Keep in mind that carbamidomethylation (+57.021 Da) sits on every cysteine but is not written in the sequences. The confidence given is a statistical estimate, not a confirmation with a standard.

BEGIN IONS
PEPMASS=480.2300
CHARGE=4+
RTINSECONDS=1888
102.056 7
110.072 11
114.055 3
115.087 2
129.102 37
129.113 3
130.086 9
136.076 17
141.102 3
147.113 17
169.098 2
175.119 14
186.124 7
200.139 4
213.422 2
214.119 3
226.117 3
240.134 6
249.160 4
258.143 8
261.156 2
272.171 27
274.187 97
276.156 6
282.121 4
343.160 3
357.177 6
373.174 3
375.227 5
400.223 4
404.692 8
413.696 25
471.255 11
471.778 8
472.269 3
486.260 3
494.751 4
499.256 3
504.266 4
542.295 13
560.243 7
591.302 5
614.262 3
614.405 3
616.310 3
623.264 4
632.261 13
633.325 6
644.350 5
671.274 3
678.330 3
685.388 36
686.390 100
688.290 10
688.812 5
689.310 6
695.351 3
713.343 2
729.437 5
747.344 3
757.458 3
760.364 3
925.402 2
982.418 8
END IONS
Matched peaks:
- y1 +K, 147.113
- y2 +E, 276.156
- y3 +V, 375.227
- y4 +E, 504.266
- y5 +S, 591.302
- y6 +S, 678.330
- y8 +SC, 925.402
- y9 +G, 982.418
- y10^2+ +H, 560.243
- y12^2+ +GS, 632.261
- y13^2+ +L, 688.812
- b2 +AK, 200.139
- b4 +EA, 400.223
- b5 +A, 471.255
- b6 +A, 542.295
- y1-18, 129.102
- y1-17, 130.086
- y2-18, 258.143
- y4-18, 486.260
- y12-18^2+, 623.264
- internal AAA, 214.119
- internal GSH, 282.121
- internal EAAA, 343.160
- imm(E), 102.056
- imm(H), 110.072
- y13^2+ M+1, 689.310
Candidate: AKEAAALGSHGSCSSEVEK
Estimated confidence: high, 99%
Mods: only the fixed ones | Chemical formula: C77H128N24O31S | Matched intensity: 31% | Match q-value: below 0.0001 | Stretches of unproven order: A1-K2, E3-A4, G8-S9, S12-C13

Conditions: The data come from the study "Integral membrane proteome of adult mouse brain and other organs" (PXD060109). The sample was taken from Mus musculus. Sample details: genotype: wild type; material: kidney; extract: integral membrane fraction (carbonate-extracted); time: adult. The protease used was trypsin.